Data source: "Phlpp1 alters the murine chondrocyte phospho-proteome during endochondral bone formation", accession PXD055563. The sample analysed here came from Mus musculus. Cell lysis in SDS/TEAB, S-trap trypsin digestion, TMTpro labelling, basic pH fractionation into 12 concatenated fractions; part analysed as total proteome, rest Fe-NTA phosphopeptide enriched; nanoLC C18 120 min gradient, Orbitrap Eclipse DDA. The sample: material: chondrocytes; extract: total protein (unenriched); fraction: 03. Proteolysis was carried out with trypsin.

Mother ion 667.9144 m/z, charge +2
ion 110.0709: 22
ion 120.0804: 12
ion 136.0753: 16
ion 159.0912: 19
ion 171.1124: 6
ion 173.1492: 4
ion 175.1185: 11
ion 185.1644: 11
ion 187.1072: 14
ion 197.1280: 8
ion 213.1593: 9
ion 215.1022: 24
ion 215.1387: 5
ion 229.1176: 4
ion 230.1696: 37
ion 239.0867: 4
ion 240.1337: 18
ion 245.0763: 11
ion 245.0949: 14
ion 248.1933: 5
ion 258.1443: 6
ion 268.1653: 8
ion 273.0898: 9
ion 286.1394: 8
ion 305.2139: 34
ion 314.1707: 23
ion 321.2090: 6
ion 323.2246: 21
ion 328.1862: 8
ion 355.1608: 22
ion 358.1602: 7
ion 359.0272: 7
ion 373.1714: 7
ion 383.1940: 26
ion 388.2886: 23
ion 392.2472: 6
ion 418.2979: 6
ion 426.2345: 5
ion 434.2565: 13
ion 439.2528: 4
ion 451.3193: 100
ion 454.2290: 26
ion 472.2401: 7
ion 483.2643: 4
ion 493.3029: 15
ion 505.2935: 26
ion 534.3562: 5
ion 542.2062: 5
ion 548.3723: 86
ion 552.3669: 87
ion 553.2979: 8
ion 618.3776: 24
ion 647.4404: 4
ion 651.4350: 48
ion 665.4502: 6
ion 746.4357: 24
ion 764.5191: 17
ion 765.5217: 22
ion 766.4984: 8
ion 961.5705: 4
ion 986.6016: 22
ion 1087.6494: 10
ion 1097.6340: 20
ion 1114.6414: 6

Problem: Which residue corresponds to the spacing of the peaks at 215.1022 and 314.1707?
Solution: Measured gap 99.0685 versus residue mass 99.0684: a match to valine (V).

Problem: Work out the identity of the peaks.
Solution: {"187.11": "a2", "215.10": "b2", "240.13": "int. VAS-H2O", "258.14": "int. VAS", "286.14": "int. DVA", "305.21": "whole tag", "314.17": "b3", "373.17": "int. DVAS", "451.32": "y1", "454.23": "b5-H2O", "472.24": "b5", "534.36": "y2-H2O", "552.37": "y2", "553.30": "b6-H2O", "618.38": "y9++", "651.44": "y3", "764.52": "y4"}

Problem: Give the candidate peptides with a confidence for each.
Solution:
- VDVASVIVTK(tmtpro): 99%

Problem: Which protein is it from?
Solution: Signal recognition particle subunit SRP54 (Srp54, P14576), residues 240 to 249 (other genes whose proteins hold it: 1).

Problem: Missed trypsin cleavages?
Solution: There are none.

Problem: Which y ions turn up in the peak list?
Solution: y1, y2, y3, y4 and y9.